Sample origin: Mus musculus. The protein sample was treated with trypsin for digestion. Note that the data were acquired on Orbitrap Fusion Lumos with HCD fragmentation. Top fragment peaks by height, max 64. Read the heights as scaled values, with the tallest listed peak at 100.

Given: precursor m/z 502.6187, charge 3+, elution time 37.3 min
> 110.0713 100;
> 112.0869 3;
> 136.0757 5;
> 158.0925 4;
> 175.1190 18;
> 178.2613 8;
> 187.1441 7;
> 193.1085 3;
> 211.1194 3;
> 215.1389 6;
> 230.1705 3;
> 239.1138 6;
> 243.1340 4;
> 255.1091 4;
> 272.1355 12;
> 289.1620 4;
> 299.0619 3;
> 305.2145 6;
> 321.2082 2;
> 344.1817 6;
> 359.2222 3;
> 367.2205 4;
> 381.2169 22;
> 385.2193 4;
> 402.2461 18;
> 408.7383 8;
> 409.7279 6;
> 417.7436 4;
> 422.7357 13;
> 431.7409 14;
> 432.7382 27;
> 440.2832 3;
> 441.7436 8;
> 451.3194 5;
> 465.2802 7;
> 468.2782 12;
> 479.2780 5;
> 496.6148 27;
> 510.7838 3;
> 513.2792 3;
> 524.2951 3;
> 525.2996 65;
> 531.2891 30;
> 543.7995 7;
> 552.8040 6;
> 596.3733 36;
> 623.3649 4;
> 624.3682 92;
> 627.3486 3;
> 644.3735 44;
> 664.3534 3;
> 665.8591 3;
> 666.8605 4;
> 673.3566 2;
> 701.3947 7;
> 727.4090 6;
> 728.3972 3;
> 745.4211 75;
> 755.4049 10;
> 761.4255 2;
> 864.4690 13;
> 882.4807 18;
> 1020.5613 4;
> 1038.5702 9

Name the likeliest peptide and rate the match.
(+304.21)-YGVHTLEINR
Confidence in the match: 99%

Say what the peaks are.
110.07 = Imm-H, 112.09 = Imm-R-NH3, 136.08 = Imm-Y, 158.09 = y1-NH3, 175.12 = y1, 187.14 = TL-CO internal, 211.12 = HT-CO internal, 215.14 = TL internal, 239.11 = HT internal, 243.13 = LE internal, 272.14 = y2-NH3, 289.16 = y2, 305.21 = cleaved tag, 344.18 = TLE internal, 381.22 = b4 2+, 385.22 = y3-NH3, 402.25 = y3, 422.74 = b5-H2O 2+, 431.74 = b5 2+, 432.74 = y7-H2O 2+, 440.28 = a1, 441.74 = y7 2+, 468.28 = b1, 479.28 = b6-H2O 2+, 496.61 = prec-H2O 3+, 510.78 = y9-H2O 2+, 513.28 = y4-H2O, 525.30 = b2, 531.29 = y4, 543.80 = b7-H2O 2+, 552.80 = b7 2+, 596.37 = a3, 624.37 = b3, 627.35 = y5-NH3, 644.37 = y5, 727.41 = y6-H2O, 728.40 = y6-NH3, 745.42 = y6, 761.43 = b4, 864.47 = y7-H2O, 882.48 = y7, 1020.56 = y9-H2O, 1038.57 = y9

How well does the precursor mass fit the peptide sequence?
Error +1.3 ppm vs. calculated m/z 502.6180.

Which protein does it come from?
Myomesin 2 (Myom2, Q14BI5), residues 209 to 218.

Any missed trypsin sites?
It has none.